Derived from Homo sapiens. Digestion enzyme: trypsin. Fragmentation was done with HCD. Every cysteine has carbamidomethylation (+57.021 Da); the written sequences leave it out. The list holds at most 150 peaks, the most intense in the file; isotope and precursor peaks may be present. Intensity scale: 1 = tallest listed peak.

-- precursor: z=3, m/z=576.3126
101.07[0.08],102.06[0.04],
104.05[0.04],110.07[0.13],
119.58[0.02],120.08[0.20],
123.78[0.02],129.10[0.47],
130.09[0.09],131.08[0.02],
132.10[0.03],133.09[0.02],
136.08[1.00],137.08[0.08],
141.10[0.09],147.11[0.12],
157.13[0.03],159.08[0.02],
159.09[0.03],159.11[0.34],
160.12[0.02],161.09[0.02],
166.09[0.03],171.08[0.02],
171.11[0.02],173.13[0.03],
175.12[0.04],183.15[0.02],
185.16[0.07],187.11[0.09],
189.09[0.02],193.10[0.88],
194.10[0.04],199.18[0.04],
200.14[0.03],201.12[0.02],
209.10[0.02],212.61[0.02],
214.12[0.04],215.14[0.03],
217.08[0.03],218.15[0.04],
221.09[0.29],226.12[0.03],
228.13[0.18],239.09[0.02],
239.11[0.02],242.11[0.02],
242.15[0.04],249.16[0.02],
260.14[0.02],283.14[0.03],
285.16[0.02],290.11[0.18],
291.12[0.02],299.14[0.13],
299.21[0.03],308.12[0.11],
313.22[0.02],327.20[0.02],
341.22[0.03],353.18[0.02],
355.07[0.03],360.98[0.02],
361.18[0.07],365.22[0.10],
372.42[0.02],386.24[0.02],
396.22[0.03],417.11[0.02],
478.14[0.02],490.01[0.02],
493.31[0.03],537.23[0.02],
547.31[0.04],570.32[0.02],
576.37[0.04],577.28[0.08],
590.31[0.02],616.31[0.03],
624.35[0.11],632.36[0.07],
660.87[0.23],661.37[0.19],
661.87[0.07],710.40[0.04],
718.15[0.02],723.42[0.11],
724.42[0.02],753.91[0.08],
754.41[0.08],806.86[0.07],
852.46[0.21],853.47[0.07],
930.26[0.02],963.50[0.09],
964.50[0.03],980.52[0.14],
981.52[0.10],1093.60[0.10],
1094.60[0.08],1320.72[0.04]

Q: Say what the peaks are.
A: 147.11 y1; 218.15 y2; 365.22 y3; 493.31 y4; 624.35 y5; 723.42 y6; 852.46 y7; 980.52 y8; 1093.60 y9; 547.31 y9²⁺; 632.36 y11²⁺; 1320.72 y12; 660.87 y12²⁺; 710.40 y13²⁺; 753.91 y14²⁺; 221.09 b2; 308.12 b3; 129.10 y1-H2O; 130.09 y1-NH3; 200.14 y2-H2O; 201.12 y2-NH3; 963.50 y8-NH3; 290.11 b3-H2O; 616.31 b7-H2O; 193.10 a2; 159.11 internal SV-CO; 171.11 internal GL; 187.11 internal SV; 214.12 internal VGG; 228.13 internal GGL; 242.15 internal LQ; 260.14 internal MK; 327.20 internal VGGL; 341.22 internal GGLL; 101.07 immonium Q; 102.06 immonium E; 104.05 immonium M; 120.08 immonium F; 136.08 immonium Y; 137.08 immonium Y isotope; 160.12 internal SV-CO isotope; 194.10 a2 isotope; 291.12 b3-H2O isotope; 661.37 y12²⁺ isotope; 724.42 y6 isotope; 754.41 y14²⁺ isotope; 853.47 y7 isotope; 964.50 y8-NH3 isotope; 981.52 y8 isotope; 1094.60 y9 isotope

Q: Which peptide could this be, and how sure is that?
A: GYSVGGLLQEVMKFAK (0.99)

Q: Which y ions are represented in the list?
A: y1, y2, y3, y4, y5, y6, y7, y8, y9, y11, y12, y13 and y14.

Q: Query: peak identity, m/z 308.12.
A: Peak m/z 308.12 -> b3: the first 3 residues (GYS), charge 1+.